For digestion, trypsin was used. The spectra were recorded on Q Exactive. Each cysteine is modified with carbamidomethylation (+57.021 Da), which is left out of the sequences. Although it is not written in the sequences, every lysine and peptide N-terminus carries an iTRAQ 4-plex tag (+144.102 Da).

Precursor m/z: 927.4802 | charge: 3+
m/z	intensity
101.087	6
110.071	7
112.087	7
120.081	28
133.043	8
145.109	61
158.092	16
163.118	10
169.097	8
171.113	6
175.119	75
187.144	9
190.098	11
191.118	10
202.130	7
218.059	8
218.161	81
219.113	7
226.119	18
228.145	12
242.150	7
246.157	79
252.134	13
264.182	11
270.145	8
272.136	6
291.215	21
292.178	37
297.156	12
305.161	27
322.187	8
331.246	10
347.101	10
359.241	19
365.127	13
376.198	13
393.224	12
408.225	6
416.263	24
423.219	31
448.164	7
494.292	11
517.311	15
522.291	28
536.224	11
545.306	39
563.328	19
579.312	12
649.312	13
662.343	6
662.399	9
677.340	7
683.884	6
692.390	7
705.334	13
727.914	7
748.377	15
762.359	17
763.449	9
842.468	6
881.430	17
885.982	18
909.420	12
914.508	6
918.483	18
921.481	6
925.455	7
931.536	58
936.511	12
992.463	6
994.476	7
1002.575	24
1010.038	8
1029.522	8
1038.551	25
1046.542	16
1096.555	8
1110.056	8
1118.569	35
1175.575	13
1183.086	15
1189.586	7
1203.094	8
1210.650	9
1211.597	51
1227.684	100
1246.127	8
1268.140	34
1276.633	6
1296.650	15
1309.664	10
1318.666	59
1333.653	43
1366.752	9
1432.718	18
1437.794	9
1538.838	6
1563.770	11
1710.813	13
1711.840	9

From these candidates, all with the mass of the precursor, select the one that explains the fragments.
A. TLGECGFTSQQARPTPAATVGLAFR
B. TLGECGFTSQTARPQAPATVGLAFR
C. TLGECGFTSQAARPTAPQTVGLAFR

Which one? B, TLGECGFTSQTARPQAPATVGLAFR. b and y ions matched: 23 for A, 28 for B and 22 for C.

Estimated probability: 0.99
What each peak is: 112.087: imm R-NH3; 120.081: imm F; 133.043: imm C(cam); 145.109: whole tag; 158.092: y1-NH3; 169.097: internal-AP; 171.113: internal-LG; 175.119: y1; 191.118: internal-AF-CO; 218.059: internal-CG; 218.161: a1; 219.113: internal-AF; 226.119: internal-PQ; 228.145: internal-AR; 242.150: internal-GLA; 246.157: b1; 252.134: internal-PAT-H2O; 270.145: internal-PAT; 297.156: internal-PQA; 305.161: y2-NH3; 322.187: y2; 331.246: a2; 347.101: internal-GEC; 359.241: b2; 365.127: internal-CGF; 376.198: y3-NH3; 393.224: y3; 416.263: b3; 517.311: a4; 545.306: b4; 563.328: y5; 662.399: y6; 677.340: a5; 683.884: y13-NH3++; 692.390: y13++; 705.334: b5; 727.914: y14++; 762.359: b6; 763.449: y7; 842.468: y16++; 881.430: b15-NH3++; 885.982: y17++; 909.420: b7; 914.508: y9-NH3; 921.481: precursor-H2O+++; 925.455: b16++; 931.536: y9; 936.511: y18++; 992.463: b8-H2O; 1002.575: y10; 1010.038: y19++; 1038.551: y20++; 1110.056: y21-NH3++; 1118.569: y21++; 1183.086: y22++; 1203.094: y23-NH3++; 1210.650: y12-NH3; 1211.597: y23++; 1227.684: y12; 1268.140: y24++; 1366.752: y13-NH3; 1437.794: y14-NH3; 1538.838: y15-NH3